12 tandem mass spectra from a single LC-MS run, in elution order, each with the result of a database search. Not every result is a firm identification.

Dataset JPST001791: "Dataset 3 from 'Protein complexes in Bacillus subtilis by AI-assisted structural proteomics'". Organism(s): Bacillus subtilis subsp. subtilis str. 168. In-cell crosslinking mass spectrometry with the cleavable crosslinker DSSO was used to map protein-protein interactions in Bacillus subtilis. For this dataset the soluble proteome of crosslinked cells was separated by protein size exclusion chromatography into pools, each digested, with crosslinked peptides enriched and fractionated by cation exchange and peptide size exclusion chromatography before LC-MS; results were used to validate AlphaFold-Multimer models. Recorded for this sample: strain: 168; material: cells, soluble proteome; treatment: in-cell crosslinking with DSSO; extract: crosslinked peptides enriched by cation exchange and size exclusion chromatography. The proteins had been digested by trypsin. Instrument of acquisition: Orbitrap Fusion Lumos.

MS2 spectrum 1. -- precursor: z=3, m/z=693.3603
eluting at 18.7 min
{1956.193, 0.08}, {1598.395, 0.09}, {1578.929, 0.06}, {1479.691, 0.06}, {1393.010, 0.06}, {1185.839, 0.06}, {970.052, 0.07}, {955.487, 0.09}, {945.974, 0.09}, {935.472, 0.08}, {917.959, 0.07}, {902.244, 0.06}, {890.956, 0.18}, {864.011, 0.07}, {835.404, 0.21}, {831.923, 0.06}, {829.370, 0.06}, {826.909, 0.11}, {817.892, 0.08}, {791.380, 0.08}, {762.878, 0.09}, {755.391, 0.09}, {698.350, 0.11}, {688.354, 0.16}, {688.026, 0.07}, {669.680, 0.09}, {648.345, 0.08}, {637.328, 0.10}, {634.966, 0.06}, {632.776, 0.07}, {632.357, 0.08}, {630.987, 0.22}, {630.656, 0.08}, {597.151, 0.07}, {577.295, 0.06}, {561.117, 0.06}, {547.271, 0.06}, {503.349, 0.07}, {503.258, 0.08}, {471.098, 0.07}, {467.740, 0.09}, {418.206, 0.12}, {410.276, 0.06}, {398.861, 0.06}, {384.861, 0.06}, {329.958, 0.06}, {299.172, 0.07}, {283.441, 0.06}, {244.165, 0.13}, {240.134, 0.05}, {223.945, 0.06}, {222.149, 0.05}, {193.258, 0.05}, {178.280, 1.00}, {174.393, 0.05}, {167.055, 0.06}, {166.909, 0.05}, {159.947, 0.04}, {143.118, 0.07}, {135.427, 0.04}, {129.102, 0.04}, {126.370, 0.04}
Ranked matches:
1. AVQKQEELFAVHENPNPK, 0.90
Mods: none
Matched intensity: 23%
Fragment matches: 244.165 -> y2, 698.350 -> y6, 835.404 -> y7, 418.206 -> y7++, 467.740 -> y8++, 503.258 -> y9++, 669.680 -> y17+++, 299.172 -> b3, 755.391 -> b13++, 917.959 -> b16++, 129.102 -> y1-H2O, 817.892 -> y14-NH3++, 945.974 -> y16-NH3++, 143.118 -> a2

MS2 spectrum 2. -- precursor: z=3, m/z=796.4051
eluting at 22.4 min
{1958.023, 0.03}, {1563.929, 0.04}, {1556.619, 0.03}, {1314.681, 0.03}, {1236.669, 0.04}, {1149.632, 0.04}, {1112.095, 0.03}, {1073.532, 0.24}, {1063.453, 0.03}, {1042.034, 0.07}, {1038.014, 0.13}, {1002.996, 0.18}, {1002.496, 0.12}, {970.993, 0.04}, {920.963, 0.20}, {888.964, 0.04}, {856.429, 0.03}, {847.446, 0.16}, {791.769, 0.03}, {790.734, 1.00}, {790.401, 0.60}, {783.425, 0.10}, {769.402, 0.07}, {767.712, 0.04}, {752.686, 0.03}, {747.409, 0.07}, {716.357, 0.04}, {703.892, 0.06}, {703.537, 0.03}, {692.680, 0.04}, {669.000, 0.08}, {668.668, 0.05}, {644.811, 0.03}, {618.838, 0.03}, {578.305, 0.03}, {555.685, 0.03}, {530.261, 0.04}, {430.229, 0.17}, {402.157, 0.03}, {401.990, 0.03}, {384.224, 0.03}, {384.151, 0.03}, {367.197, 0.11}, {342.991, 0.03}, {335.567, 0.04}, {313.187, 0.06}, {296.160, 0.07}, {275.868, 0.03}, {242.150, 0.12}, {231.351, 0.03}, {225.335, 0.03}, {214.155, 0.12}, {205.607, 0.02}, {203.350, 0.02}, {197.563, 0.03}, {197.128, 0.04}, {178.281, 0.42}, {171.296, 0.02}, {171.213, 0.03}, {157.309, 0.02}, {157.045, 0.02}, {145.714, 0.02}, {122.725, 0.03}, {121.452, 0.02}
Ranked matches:
1. QLAAYM[Oxidation]EASAVSGGHQVLKPADK, 0.90
Mods: oxidation on M6
Matched intensity: 66%
Fragment matches: 430.229 -> y4, 1149.632 -> y11, 1236.669 -> y12, 618.838 -> y12++, 703.892 -> y14++, 747.409 -> y15++, 847.446 -> y17++, 920.963 -> y18++, 1002.496 -> y19++, 1038.014 -> y20++, 1073.532 -> y21++, 242.150 -> b2, 313.187 -> b3, 384.224 -> b4, 888.964 -> y18-CH4SO++, 296.160 -> b3-NH3, 367.197 -> b4-NH3, 530.261 -> b5-NH3, 214.155 -> a2, 790.401 -> precursor-H2O+++, 790.734 -> precursor-NH3+++, 1002.996 -> y19++ M+1

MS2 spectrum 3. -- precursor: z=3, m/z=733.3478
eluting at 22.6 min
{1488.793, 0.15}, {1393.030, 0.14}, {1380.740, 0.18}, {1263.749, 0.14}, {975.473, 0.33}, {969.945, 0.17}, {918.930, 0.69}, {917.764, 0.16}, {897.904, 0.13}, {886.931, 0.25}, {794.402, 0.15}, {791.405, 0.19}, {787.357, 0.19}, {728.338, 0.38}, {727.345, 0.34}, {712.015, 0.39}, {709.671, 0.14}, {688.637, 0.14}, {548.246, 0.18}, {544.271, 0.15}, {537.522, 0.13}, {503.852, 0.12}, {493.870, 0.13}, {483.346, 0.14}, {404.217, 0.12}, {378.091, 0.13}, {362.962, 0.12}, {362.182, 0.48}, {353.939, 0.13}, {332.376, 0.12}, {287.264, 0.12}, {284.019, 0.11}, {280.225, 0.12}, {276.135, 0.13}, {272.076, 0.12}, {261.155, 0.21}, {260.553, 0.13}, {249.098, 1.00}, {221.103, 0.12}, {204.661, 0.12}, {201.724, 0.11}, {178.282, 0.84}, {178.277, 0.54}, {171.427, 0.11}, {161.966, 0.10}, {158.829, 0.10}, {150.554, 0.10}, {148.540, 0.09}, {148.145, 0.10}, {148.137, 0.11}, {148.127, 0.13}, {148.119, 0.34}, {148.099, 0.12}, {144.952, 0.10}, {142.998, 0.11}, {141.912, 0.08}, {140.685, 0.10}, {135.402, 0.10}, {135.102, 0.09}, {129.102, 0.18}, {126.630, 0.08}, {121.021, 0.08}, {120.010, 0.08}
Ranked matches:
1. [Gln->pyro-Glu]-QHIGEM[Oxidation]IEENHHLQLENK, 0.60
Fragment matches: 261.155 -> y2, 918.930 -> y15++, 975.473 -> y16++, 249.098 -> b2, 362.182 -> b3, 548.246 -> b5, 129.102 -> y1-H2O, 886.931 -> y15-CH4SO++, 221.103 -> a2, 712.015 -> precursor-CH4SO+++, 727.345 -> precursor-H2O+++

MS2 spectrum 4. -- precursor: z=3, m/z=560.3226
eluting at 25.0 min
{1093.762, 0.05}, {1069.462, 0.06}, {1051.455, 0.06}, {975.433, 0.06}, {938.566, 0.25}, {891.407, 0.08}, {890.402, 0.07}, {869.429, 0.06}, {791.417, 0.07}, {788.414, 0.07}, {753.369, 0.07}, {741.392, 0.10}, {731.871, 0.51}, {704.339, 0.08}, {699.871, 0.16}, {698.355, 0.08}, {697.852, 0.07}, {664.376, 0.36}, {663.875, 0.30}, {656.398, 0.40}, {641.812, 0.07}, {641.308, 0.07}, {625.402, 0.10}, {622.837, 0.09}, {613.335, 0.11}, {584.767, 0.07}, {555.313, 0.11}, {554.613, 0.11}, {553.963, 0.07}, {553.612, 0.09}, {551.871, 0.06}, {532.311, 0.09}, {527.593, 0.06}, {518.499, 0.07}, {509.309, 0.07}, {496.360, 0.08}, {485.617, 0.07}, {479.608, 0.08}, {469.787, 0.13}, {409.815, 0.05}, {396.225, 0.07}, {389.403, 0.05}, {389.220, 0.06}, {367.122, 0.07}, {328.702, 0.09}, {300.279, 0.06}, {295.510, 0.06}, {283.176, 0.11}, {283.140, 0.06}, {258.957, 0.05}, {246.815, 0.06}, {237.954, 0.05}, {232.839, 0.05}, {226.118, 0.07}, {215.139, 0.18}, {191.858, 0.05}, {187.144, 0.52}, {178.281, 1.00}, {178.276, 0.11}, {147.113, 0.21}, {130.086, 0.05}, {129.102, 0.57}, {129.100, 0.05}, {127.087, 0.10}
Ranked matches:
1. [Gln->pyro-Glu]-QLKPYQPGKPIEAVK, 0.90
Mods: cyclisation to pyroglutamate on the N-terminus
Matched intensity: 32%
Fragment matches: 147.113 -> y1, 656.398 -> y6, 328.702 -> y6++, 938.566 -> y9, 469.787 -> y9++, 663.875 -> y12++, 485.617 -> y13+++, 613.335 -> b5, 741.392 -> b6, 129.102 -> y1-H2O, 130.086 -> y1-NH3, 664.376 -> y12++ M+1

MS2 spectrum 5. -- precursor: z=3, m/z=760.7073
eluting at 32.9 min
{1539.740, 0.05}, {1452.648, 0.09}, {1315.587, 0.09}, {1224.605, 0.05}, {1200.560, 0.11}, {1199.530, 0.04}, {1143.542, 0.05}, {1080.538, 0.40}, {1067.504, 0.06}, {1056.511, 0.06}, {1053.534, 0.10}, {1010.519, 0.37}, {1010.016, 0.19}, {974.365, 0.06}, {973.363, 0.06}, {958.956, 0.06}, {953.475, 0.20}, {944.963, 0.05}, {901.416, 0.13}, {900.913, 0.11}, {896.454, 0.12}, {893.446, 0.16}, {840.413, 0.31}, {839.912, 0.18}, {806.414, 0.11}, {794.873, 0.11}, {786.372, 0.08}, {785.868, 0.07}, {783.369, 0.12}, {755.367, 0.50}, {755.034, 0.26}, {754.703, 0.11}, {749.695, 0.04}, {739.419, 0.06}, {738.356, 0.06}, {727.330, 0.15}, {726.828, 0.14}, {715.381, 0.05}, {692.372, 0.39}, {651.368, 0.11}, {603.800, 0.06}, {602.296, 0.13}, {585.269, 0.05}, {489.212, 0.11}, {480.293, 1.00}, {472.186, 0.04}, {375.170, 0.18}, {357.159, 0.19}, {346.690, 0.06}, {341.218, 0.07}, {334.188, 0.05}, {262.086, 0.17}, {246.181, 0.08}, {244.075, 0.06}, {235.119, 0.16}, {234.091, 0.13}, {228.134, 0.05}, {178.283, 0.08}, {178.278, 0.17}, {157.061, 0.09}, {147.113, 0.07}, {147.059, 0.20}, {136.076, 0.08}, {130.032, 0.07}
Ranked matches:
1. C[+71.0371]SLNILIHDGSYSNPDPHVK, 0.90
Fragment matches: 147.113 -> y1, 246.181 -> y2, 480.293 -> y4, 692.372 -> y6, 346.690 -> y6++, 806.414 -> y7, 893.446 -> y8, 1056.511 -> y9, 1143.542 -> y10, 1200.560 -> y11, 1315.587 -> y12, 1452.648 -> y13, 726.828 -> y13++, 783.369 -> y14++, 839.912 -> y15++, 896.454 -> y16++, 953.475 -> y17++, 1010.016 -> y18++, 1053.534 -> y19++, 262.086 -> b2, 375.170 -> b3, 489.212 -> b4, 602.296 -> b5, 715.381 -> b6, 1224.605 -> b11, 794.873 -> b14++, 900.913 -> b16++, 1067.504 -> b19++, 944.963 -> y17-NH3++, 244.075 -> b2-H2O, 357.159 -> b3-H2O, 472.186 -> b4-NH3, 585.269 -> b5-NH3, 603.800 -> b11-H2O++, 785.868 -> b14-H2O++, 147.059 -> a1, 234.091 -> a2, 754.703 -> precursor-H2O+++, 755.034 -> precursor-NH3+++, 228.134 -> int. LN, 235.119 -> int. PH, 334.188 -> int. PHV, 341.218 -> int. LNI, 136.076 -> immonium Y, 727.330 -> y13++ M+1, 755.367 -> precursor-NH3+++ M+1, 786.372 -> b14-H2O++ M+1, 840.413 -> y15++ M+1, 901.416 -> b16++ M+1, 1010.519 -> y18++ M+1

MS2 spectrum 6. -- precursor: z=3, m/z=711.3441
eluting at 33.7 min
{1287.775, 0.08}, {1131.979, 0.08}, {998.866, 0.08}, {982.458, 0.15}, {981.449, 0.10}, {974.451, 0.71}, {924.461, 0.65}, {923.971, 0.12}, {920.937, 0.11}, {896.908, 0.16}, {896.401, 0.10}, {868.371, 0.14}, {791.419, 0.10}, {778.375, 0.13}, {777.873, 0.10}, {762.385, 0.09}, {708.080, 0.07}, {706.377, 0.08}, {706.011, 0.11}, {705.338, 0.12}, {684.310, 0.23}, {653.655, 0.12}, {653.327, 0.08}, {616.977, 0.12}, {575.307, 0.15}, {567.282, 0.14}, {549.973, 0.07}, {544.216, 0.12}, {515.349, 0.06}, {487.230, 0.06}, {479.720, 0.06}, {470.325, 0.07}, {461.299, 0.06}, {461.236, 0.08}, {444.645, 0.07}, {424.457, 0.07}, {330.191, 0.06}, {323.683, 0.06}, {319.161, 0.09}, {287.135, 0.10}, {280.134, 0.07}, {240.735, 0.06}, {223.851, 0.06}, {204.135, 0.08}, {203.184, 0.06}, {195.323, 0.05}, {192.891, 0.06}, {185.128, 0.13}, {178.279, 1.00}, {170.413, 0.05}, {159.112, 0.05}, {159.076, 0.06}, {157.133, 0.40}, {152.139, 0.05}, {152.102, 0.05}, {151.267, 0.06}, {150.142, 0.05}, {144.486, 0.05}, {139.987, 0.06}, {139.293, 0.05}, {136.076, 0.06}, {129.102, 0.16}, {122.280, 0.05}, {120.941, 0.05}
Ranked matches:
1. AIGVEATHEGSVLDYEAADGK, 0.90
Mods: none
Matched intensity: 31%
Fragment matches: 204.135 -> y2, 319.161 -> y3, 461.236 -> y5, 868.371 -> y8, 981.449 -> y9, 896.401 -> y17++, 974.451 -> y19++, 185.128 -> b2, 129.102 -> y1-H2O, 567.282 -> b12-H2O++, 157.133 -> a2, 705.338 -> precursor-H2O+++, 136.076 -> immonium Y, 896.908 -> y17++ M+1

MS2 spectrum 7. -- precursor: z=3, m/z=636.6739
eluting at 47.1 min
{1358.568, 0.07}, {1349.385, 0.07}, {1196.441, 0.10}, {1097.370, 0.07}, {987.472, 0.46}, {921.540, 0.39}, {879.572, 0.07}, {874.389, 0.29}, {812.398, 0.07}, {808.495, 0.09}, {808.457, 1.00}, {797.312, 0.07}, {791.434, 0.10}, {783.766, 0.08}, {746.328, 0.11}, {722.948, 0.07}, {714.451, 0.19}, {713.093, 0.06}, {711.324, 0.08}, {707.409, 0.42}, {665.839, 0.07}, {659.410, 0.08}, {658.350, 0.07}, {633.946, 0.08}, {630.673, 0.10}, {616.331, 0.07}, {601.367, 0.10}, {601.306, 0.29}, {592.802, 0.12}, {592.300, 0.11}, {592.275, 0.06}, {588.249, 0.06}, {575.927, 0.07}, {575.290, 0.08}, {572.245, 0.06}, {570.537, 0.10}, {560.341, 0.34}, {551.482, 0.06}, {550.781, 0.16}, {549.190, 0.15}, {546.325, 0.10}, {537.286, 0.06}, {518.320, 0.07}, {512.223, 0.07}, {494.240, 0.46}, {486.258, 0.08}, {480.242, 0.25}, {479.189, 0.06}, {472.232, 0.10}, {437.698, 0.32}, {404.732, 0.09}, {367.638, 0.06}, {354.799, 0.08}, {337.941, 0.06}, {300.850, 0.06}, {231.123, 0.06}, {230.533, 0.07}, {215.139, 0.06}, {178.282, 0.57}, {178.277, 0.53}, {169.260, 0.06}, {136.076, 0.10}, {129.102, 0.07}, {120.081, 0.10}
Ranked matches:
1. YGAM[Oxidation]HVAQIITFGTLAAK, 0.90
Mods: oxidation on M4
Matched intensity: 54%
Fragment matches: 560.341 -> y6, 707.409 -> y7, 808.457 -> y8, 404.732 -> y8++, 921.540 -> y9, 746.328 -> b7, 874.389 -> b8, 437.698 -> b8++, 987.472 -> b9, 494.240 -> b9++, 550.781 -> b10++, 601.306 -> b11++, 129.102 -> y1-H2O, 791.434 -> y8-NH3, 512.223 -> b5-CH4SO, 592.300 -> b11-H2O++, 665.839 -> b12-H2O++, 630.673 -> precursor-H2O+++, 215.139 -> int. IT, 120.081 -> immonium F, 136.076 -> immonium Y, 592.802 -> b11-H2O++ M+1

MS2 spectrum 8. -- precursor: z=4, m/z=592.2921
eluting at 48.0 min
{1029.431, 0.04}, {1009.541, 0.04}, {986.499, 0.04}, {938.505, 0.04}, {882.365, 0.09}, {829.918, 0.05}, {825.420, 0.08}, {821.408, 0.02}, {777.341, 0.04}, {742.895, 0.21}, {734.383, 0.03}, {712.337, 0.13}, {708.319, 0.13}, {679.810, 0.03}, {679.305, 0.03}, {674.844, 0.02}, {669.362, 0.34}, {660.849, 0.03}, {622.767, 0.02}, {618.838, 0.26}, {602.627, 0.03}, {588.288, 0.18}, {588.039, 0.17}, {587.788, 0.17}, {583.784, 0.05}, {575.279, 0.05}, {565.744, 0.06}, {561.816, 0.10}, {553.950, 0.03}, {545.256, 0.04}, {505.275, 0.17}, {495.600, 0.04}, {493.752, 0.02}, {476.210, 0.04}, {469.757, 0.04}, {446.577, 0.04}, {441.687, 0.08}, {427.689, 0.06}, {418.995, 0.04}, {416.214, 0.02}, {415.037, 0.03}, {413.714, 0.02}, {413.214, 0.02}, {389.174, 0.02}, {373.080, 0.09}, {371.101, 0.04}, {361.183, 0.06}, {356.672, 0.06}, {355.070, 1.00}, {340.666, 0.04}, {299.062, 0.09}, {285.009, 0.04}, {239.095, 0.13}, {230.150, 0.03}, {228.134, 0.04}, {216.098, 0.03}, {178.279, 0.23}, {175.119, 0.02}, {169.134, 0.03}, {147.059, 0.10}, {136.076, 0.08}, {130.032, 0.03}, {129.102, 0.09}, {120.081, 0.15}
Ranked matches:
1. TKADEYC[+71.0371]FTNLALIHVDGER, 0.90
Fragment matches: 175.119 -> y1, 361.183 -> y3, 476.210 -> y4, 575.279 -> y5, 712.337 -> y6, 356.672 -> y6++, 825.420 -> y7, 413.214 -> y7++, 938.505 -> y8, 469.757 -> y8++, 1009.541 -> y9, 505.275 -> y9++, 561.816 -> y10++, 618.838 -> y11++, 669.362 -> y12++, 446.577 -> y12+++, 742.895 -> y13++, 495.600 -> y13+++, 829.918 -> y14++, 230.150 -> b2, 416.214 -> b4, 545.256 -> b5, 708.319 -> b6, 882.365 -> b7, 441.687 -> b7++, 1029.431 -> b8, 565.744 -> b9++, 622.767 -> b10++, 679.305 -> b11++, 660.849 -> y12-NH3++, 734.383 -> y13-NH3++, 821.408 -> y14-NH3++, 587.788 -> precursor-H2O++++, 588.039 -> precursor-NH3++++, 216.098 -> int. TN, 228.134 -> int. NL, 120.081 -> immonium F, 136.076 -> immonium Y, 413.714 -> y7++ M+1, 588.288 -> precursor-NH3++++ M+1, 679.810 -> b11++ M+1

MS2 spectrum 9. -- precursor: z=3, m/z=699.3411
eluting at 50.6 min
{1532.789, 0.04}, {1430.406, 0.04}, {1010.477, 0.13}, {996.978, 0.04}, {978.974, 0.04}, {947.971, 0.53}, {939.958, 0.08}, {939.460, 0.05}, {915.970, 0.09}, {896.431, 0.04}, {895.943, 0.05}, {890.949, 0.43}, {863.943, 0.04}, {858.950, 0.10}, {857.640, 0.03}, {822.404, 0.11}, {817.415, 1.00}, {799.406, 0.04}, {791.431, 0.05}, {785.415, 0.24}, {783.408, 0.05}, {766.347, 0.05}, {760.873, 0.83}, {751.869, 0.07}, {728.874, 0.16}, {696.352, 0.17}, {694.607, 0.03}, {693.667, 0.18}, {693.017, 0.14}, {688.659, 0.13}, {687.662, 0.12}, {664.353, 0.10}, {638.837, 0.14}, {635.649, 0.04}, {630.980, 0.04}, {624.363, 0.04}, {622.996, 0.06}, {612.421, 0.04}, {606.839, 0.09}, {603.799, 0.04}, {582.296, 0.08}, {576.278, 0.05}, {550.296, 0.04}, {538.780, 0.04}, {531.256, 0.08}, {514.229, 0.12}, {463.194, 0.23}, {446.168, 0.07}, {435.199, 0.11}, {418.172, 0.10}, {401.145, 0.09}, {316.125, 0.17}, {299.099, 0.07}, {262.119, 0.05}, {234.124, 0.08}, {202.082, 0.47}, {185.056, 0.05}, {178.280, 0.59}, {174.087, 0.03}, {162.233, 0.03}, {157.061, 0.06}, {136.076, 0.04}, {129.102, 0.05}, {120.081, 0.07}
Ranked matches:
1. SNNFIEDISIVM[Oxidation]EEQRR, 0.99
Mods: oxidation on M12
Matched intensity: 69%
Fragment matches: 538.780 -> y8++, 582.296 -> y9++, 638.837 -> y10++, 696.352 -> y11++, 760.873 -> y12++, 817.415 -> y13++, 890.949 -> y14++, 947.971 -> y15++, 202.082 -> b2, 316.125 -> b3, 463.194 -> b4, 576.278 -> b5, 550.296 -> y9-CH4SO++, 606.839 -> y10-CH4SO++, 664.353 -> y11-CH4SO++, 728.874 -> y12-CH4SO++, 751.869 -> y12-H2O++, 785.415 -> y13-CH4SO++, 858.950 -> y14-CH4SO++, 915.970 -> y15-CH4SO++, 939.460 -> y15-NH3++, 185.056 -> b2-NH3, 299.099 -> b3-NH3, 446.168 -> b4-NH3, 174.087 -> a2, 435.199 -> a4, 693.667 -> precursor-NH3+++, 234.124 -> int. NF-CO, 262.119 -> int. NF, 120.081 -> immonium F, 939.958 -> y15-NH3++ M+1

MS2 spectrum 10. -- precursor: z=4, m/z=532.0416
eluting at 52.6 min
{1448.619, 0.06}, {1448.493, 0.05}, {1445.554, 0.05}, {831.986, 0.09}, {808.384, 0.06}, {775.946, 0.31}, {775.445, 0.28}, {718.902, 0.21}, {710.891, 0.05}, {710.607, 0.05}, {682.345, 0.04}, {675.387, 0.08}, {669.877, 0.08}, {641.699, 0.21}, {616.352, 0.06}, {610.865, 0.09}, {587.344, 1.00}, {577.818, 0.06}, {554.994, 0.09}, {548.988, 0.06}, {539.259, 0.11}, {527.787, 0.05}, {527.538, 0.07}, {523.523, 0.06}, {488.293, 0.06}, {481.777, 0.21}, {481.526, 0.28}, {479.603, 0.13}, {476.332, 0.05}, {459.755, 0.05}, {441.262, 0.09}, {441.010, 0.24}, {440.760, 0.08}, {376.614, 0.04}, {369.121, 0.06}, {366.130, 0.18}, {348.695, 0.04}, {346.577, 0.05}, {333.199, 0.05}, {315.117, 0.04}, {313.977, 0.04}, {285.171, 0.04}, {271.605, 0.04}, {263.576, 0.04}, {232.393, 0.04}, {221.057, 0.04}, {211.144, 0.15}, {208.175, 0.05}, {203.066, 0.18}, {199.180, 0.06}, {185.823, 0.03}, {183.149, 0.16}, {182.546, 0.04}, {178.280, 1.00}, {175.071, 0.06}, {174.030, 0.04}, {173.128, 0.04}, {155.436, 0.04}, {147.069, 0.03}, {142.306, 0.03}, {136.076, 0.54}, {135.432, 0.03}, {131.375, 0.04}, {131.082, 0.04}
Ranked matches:
1. SDYPLLSEAGLHLLQAGGKR, 0.90
Mods: none
Matched intensity: 59%
Fragment matches: 488.293 -> y5, 616.352 -> y6, 610.865 -> y12++, 675.387 -> y13++, 718.902 -> y14++, 479.603 -> y14+++, 775.445 -> y15++, 831.986 -> y16++, 554.994 -> y16+++, 587.344 -> y17+++, 440.760 -> y17++++, 641.699 -> y18+++, 481.526 -> y18++++, 203.066 -> b2, 366.130 -> b3, 481.777 -> y9-NH3++, 175.071 -> a2, 527.538 -> precursor-H2O++++, 527.787 -> precursor-NH3++++, 183.149 -> int. PL-CO, 211.144 -> int. PL, 136.076 -> immonium Y, 775.946 -> y15++ M+1

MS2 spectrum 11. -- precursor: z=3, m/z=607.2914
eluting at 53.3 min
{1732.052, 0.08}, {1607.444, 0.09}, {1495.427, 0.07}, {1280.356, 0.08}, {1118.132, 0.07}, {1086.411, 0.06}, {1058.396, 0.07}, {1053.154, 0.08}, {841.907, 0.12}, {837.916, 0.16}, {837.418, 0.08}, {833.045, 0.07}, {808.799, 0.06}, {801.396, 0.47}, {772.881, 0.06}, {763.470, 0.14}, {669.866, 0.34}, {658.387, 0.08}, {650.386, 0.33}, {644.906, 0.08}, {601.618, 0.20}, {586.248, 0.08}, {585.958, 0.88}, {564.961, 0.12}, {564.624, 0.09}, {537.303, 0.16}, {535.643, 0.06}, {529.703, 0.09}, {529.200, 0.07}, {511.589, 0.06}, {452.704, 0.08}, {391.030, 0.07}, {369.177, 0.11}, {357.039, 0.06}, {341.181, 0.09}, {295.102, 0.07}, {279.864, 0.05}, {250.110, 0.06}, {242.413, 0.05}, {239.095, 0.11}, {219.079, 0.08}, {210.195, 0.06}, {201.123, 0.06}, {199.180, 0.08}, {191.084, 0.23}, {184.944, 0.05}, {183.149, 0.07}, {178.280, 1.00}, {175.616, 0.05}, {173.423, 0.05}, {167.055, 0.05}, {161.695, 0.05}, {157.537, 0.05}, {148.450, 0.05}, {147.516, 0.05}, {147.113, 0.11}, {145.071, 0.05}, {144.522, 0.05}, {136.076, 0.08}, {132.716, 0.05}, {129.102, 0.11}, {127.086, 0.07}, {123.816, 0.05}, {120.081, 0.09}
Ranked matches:
1. M[Oxidation]AGDKFDM[Oxidation]EILNYIK, 0.90
Mods: oxidation on M1 and oxidation on M8
Matched intensity: 39%
Fragment matches: 147.113 -> y1, 537.303 -> y4, 650.386 -> y5, 763.470 -> y6, 772.881 -> y12++, 801.396 -> y13++, 219.079 -> b2, 529.200 -> b9++, 129.102 -> y1-H2O, 191.084 -> a2, 585.958 -> precursor-CH4SO+++, 601.618 -> precursor-NH3+++, 120.081 -> immonium F, 136.076 -> immonium Y

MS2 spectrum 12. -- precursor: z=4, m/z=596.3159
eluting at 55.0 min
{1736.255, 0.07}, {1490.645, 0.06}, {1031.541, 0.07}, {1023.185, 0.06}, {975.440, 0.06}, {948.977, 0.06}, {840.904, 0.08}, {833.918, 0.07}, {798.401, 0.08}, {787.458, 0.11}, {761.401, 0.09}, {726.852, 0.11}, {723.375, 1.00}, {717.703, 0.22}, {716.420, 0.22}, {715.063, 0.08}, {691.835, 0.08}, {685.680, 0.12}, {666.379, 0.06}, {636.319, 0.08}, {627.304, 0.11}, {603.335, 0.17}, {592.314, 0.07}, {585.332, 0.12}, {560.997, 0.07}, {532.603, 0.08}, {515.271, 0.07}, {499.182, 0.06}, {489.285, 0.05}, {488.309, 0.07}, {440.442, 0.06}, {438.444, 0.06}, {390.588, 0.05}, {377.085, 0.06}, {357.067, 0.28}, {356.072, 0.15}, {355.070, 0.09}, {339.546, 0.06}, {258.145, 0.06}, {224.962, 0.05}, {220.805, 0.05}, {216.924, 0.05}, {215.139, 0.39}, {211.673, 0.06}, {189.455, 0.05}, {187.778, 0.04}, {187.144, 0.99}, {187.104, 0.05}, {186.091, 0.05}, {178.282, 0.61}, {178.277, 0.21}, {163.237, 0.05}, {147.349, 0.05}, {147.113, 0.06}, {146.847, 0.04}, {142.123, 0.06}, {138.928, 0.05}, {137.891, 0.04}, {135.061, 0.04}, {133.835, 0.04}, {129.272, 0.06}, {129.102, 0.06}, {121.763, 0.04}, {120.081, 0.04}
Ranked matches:
1. TIITAEHTKDELDQALDVIEK, 0.90
Mods: none
Matched intensity: 45%
Fragment matches: 147.113 -> y1, 488.309 -> y4, 603.335 -> y5, 716.420 -> y6, 787.458 -> y7, 685.680 -> y18+++, 723.375 -> y19+++, 215.139 -> b2, 798.401 -> b14++, 532.603 -> b14+++, 833.918 -> b15++, 129.102 -> y1-H2O, 258.145 -> y2-H2O, 187.144 -> a2